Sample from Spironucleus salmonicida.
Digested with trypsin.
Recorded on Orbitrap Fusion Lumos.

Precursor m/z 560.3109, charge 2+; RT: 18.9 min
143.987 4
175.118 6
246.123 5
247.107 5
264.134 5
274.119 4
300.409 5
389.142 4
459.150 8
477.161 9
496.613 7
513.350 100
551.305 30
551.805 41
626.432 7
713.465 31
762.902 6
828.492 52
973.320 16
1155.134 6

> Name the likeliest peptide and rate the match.
QYDSIPIKR [99%]

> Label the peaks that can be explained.
175.118 (y1) | 513.350 (y4) | 626.432 (y5) | 713.465 (y6) | 828.492 (y7) | 274.119 (b2-H2O) | 389.142 (b3-H2O) | 477.161 (b4-NH3) | 264.134 (a2) | 551.305 (precursor-H2O++) | 551.805 (precursor-H2O++ 13C)

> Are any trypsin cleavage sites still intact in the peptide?
The number of missed sites is 1: after K8.